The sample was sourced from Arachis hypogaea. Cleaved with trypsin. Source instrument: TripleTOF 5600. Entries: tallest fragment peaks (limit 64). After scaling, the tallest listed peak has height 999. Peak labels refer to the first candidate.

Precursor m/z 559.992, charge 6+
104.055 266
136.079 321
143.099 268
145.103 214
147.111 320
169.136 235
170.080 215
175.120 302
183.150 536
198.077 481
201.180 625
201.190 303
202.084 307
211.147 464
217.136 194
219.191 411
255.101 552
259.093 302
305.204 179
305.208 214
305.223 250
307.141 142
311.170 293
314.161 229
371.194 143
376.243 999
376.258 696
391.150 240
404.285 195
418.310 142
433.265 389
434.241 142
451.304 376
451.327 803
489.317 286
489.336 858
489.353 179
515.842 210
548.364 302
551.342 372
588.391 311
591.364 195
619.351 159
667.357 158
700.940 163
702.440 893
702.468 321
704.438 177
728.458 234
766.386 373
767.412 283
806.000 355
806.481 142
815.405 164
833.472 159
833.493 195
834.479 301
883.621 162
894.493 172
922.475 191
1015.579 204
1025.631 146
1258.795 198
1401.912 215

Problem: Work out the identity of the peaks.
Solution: 451.327 y1, 883.621 y2, 515.842 y3(2+), 1258.795 y5, 700.940 y7(2+), 806.000 y9(2+), 704.438 y14(3+), 376.243 b1, 489.336 b2, 588.391 b3, 702.440 b4, 833.493 b5, 1015.579 b7-H2O, 311.170 NPV internal, 371.194 AAEV internal, 104.055 Imm-M

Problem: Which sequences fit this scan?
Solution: {"[iTRAQ8plex]-ALVNMISNPVNSTVPIAAEVFK[iTRAQ8plex]K[iTRAQ8plex]": 0.99}

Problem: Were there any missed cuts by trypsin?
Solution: 1 found, after K22.

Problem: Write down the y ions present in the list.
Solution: y1, y2, y3, y5, y7, y9 and y14.

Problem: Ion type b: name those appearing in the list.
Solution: b1, b2, b3, b4 and b5.